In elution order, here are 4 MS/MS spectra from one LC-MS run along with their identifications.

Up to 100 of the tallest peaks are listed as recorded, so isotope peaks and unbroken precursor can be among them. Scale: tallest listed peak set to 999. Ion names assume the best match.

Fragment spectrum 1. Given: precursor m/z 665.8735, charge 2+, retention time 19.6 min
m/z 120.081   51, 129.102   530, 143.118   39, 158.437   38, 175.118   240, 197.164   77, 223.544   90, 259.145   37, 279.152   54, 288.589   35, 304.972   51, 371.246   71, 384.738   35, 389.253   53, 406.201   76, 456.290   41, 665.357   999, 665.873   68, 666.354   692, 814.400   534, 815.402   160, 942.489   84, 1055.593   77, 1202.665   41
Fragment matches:
ion	m/z
y(1) +R	175.118
y(7)	814.400
y(8) +K	942.489
y(9) +I	1055.593
y(10) +F	1202.665
b(3) +KFI	389.253
b(2)-NH3	259.145
b(3)-H2O	371.246
precursor^2	665.873
imm F	120.081
y(7) 13C	815.402
Suggested sequence: KFIKPGVEQER
Match confidence: firm
Runners-up: none in contention

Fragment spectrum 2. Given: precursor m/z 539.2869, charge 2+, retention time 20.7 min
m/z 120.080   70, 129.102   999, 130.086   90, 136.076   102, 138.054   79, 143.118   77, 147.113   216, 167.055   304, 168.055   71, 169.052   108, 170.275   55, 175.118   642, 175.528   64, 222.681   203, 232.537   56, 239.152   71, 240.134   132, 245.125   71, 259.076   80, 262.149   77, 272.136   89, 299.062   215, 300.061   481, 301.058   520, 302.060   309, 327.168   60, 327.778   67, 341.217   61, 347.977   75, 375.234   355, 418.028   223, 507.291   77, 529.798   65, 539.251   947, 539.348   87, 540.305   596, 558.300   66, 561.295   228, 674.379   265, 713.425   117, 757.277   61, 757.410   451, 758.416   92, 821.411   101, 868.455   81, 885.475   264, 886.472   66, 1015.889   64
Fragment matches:
ion	m/z
y(1) +R	175.118
y(2) +S	262.149
y(3) +I	375.234
y(5) +AD	561.295
y(6) +L	674.379
y(7) +M(+15.99)	821.411
y(2)-NH3	245.125
y(7)-CH4SO	757.410
y(8)-CH4SO	885.475
b(2)-NH3	240.134
precursor-CH4SO^2	507.291
y(7)-CH4SO 13C	758.416
y(8)-CH4SO 13C	886.472
Suggested sequence: KQM(+15.99)LADISR
Match confidence: firm
Runners-up: none in contention

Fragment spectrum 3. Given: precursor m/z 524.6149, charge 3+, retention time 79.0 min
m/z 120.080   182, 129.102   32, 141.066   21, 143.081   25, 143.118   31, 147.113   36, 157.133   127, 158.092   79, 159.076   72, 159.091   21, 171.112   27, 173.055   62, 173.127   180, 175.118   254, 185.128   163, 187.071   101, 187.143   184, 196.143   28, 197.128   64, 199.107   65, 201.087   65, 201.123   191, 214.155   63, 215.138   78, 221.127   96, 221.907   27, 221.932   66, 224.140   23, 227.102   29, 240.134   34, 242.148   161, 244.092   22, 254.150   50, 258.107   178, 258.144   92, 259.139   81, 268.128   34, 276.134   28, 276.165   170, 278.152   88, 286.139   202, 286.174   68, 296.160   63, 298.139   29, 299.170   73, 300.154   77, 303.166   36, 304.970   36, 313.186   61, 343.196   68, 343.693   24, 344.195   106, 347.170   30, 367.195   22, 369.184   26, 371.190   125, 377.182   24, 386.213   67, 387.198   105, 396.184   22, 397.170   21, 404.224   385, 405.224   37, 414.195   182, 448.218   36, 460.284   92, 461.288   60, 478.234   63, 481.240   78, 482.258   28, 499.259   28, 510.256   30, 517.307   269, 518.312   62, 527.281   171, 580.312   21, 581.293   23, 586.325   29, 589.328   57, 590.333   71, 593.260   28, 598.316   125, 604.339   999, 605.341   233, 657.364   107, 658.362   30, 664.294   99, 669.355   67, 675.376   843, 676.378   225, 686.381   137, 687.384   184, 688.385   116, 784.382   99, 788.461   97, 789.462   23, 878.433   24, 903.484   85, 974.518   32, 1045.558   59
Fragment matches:
ion	m/z
y(1) +R	175.118
y(2) +T	276.165
y(3) +Q	404.224
y(4) +L	517.307
y(5) +S	604.339
y(6) +A	675.376
y(7) +I	788.461
y(8) +D	903.484
y(9) +A	974.518
y(10) +A	1045.558
b(2) +DG	173.055
b(3) +L	286.139
b(4) +Q	414.195
b(5) +L	527.281
b(6) +A	598.316
b(7) +A	669.355
b(8) +D	784.382
y(1)-NH3	158.092
y(2)-NH3	259.139
y(3)-H2O	386.213
y(3)-NH3	387.198
y(5)-H2O	586.325
y(6)-H2O	657.364
b(3)-H2O	268.128
b(4)-H2O	396.184
b(4)-NH3	397.170
b(5)-NH3	510.256
b(6)-H2O	580.312
b(6)-NH3	581.293
a(3)	258.144
int(AS-H2O)	141.066
int(AA)	143.081
int(GL-CO)	143.118
int(LA-CO)	157.133
int(AS)	159.076
int(GL)	171.112
int(SL-CO)	173.127
int(LA)	185.128
int(AD)	187.071
int(SL)	201.123
int(LQ-CO)	214.155
int(LQ)	242.148
int(AAD)	258.107
int(GLQ)	299.170
int(ADI)	300.154
int(QLA)	313.186
int(LQT)	343.196
int(LAAD)	371.190
y(3) 13C	405.224
y(4) 13C	518.312
y(5) 13C	605.341
y(6)-H2O 13C	658.362
y(6) 13C	676.378
y(7) 13C	789.462
Suggested sequence: DGLQLAADIASLQTR
Match confidence: firm
Runners-up: none in contention
Probably mixed in: TIAIIAEGIPEALTR (3+, m/z 523.30): b(2) 215.138, b(3) 286.174, y(4) 460.284, y(5) 589.328, y(6) 686.381

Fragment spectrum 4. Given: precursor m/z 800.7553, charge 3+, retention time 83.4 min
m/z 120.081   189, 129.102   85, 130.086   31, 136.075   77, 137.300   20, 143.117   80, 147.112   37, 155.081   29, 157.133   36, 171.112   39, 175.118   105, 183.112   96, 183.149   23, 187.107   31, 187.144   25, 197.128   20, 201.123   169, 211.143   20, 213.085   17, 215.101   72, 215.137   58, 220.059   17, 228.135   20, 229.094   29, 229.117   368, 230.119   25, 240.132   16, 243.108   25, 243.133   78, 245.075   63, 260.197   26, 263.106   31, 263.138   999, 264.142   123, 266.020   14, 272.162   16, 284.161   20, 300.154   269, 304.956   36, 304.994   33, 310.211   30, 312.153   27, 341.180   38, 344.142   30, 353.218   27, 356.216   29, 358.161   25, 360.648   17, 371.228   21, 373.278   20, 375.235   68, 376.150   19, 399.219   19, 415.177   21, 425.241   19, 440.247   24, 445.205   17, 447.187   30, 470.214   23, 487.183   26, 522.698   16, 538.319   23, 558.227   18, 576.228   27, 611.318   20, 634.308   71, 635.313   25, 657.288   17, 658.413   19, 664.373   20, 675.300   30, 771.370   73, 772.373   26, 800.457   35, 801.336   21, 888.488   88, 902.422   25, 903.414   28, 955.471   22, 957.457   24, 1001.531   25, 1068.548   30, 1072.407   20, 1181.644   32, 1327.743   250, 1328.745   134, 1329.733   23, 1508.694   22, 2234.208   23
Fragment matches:
ion	m/z
y(1) +K	147.112
y(2) +L	260.197
y(3) +L	373.278
y(3)^2	187.144
y(6) +VAD	658.413
y(8) +TE	888.488
y(12)	1327.743
y(12)^2	664.373
y(18)^2	1001.531
b(2) +LD	229.117
b(3) +A	300.154
b(4) +V	399.219
b(8)	903.414
y(1)-H2O	129.102
y(1)-NH3	130.086
a(2)	201.123
a(3)	272.162
a(4)	371.228
int(VPD)	312.153
int(PDK)	341.180
int(VED)	344.142
int(EDL)	358.161
int(DLM(+15.99))	376.150
int(VPDK)	440.247
int(DLM(+15.99)A)	447.187
b(2) 13C	230.119
y(12) 13C	1328.745
Suggested sequence: LDAVEDLM(+15.99)AVPDKVTEVADLLK
Match confidence: good
Runners-up: none in contention

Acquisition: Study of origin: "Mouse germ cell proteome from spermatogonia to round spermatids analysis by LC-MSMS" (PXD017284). Sample from Mus musculus. The peptides result from digestion with trypsin. Data were collected with HCD fragmentation on Q Exactive HF.